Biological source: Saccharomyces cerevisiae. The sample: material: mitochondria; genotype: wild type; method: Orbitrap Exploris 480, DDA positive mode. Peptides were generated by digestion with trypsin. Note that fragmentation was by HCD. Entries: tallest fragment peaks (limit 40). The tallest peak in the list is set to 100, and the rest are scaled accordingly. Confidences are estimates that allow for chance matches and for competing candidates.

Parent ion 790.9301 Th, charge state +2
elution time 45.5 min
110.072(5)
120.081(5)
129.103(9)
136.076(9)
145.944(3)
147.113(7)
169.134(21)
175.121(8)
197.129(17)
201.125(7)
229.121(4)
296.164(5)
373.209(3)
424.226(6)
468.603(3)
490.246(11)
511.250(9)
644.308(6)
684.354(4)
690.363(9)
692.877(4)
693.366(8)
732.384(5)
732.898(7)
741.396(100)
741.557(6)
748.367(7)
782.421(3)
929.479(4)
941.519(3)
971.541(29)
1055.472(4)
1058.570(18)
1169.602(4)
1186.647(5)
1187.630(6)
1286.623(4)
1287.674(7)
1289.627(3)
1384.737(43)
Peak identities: y1+ at 175.121, y4+ at 490.246, y6+ at 690.363, y9+ at 971.541, y10+ at 1058.570, y12+ at 1287.674, y13+ at 1384.737, y13++ at 692.877, y14++ at 741.396, b2+ at 197.129, y11-NH3+ at 1169.602, y13-NH3++ at 684.354, y14-H2O++ at 732.384, a2+ at 169.134, precursor-NH3++ at 782.421, LS internal at 201.125, PPT internal at 296.164, PPTQS internal at 511.250
ID: VPPTQSPALSIPMSR
Estimated confidence: 99%
Mods: none
Elemental formula: C69H117N19O21S
Calculated monoisotopic mass: 1579.8392 Da
Precursor mass error: +4.1 ppm
Matched intensity: 73%
Protein: Altered inheritance of mitochondria protein 19, mitochondrial (AIM19, P40502)
Order not shown by the fragments: T4-Q5, P7-L9, S10-I11, P12-S14